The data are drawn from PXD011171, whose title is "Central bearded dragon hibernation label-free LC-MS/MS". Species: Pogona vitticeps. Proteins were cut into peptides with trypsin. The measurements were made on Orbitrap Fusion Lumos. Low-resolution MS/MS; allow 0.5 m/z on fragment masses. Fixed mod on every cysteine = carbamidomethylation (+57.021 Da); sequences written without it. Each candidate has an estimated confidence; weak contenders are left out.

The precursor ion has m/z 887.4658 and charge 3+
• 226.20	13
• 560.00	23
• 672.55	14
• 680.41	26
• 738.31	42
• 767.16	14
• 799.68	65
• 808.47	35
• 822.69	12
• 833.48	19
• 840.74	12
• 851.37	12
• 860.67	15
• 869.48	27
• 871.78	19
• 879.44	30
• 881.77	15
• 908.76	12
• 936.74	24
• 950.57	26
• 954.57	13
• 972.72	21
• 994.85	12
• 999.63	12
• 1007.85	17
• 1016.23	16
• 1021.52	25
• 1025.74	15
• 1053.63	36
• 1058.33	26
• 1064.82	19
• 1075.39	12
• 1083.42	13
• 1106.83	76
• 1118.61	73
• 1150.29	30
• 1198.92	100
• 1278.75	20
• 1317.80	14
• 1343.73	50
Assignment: YTPSPTAAGPKFVPKPAAAGAPSSFSR - confident, 99%
Modified residues: none | Formula: C122H186N32O35 | Calculated monoisotopic mass: 2659.3758 Da | Precursor error: -0.1 ppm | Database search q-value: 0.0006 | Source protein: Zyxin (ZYX, A0A6J0VI19) | Protein's organism: Pogona vitticeps | Precursor neutral mass: 2659.376 Da | Order not shown by the fragments: G9-V13, P14-K15, G20-A21, P22-S23, S24-R27
Assigned peaks: [(560.00, "y12^2"), (672.55, "y14^2"), (680.41, "y6"), (738.31, "y23^3"), (767.16, "y24^3"), (799.68, "y25^3"), (808.47, "y8"), (833.48, "y26^3"), (879.44, "y9"), (881.77, "precursor-H2O^3"), (936.74, "y19^2"), (950.57, "y10"), (1007.85, "y21^2"), (1021.52, "y11"), (1053.63, "b11-H2O"), (1058.33, "y22^2"), (1083.42, "b23^2"), (1106.83, "y23^2"), (1118.61, "y12"), (1150.29, "y24^2"), (1198.92, "y25^2"), (1317.80, "b13"), (1343.73, "y14")]